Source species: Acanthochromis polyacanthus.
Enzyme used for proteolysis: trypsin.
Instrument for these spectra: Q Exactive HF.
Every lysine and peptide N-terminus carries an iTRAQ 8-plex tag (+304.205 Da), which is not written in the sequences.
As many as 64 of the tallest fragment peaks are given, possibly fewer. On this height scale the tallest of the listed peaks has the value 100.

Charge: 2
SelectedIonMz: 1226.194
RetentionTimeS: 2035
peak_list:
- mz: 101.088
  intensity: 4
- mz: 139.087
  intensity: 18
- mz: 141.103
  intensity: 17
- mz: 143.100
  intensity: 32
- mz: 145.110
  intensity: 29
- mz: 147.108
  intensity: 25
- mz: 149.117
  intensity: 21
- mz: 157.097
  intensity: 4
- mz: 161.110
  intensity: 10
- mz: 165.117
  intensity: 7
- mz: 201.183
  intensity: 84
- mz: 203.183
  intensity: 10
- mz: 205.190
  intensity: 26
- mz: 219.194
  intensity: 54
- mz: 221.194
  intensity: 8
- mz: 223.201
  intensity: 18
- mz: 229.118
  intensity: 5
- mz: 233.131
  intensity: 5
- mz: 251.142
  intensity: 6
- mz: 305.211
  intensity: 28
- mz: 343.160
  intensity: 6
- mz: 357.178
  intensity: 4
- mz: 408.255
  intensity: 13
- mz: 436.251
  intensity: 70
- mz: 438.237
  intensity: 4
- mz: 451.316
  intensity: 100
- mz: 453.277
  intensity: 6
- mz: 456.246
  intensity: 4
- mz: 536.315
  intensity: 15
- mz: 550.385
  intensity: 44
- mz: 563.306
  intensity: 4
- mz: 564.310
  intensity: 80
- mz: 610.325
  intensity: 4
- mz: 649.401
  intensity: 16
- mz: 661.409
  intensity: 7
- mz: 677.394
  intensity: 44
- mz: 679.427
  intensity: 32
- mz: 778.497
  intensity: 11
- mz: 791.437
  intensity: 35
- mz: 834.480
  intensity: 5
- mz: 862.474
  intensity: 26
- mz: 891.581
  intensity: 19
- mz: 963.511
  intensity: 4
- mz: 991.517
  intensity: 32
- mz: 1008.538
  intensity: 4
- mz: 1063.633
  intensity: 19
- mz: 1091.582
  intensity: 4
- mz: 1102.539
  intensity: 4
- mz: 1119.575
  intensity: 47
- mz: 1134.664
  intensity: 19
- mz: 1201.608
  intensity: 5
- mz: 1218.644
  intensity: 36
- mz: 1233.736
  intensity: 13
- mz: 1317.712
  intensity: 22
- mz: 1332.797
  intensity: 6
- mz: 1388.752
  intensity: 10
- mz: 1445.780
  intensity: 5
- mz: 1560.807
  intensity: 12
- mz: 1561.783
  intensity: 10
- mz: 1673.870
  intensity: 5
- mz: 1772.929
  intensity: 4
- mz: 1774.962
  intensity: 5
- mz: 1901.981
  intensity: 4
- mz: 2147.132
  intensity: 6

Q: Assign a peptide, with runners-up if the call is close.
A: MQINAEQVVAGDLVEVK
How sure: 0.99

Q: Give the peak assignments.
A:
- y1, 451.32
- y2, 550.39
- y3, 679.43
- y4, 778.50
- y5, 891.58
- y7, 1063.63
- y8, 1134.66
- y9, 1233.74
- y10, 1332.80
- y14, 1774.96
- b1, 436.25
- b2, 564.31
- b3, 677.39
- b4, 791.44
- b5, 862.47
- b6, 991.52
- b7, 1119.58
- b8, 1218.64
- b9, 1317.71
- b10, 1388.75
- b11, 1445.78
- b12, 1560.81
- b13, 1673.87
- b14, 1772.93
- b15, 1901.98
- y3-H2O, 661.41
- b7-NH3, 1102.54
- b8-NH3, 1201.61
- a1, 408.26
- a2, 536.32
- a3, 649.40
- a5, 834.48
- a7, 1091.58
- DL internal, 229.12
- VAGD internal, 343.16
- EQV internal, 357.18
- EQVV internal, 456.25
- cleaved tag, 305.21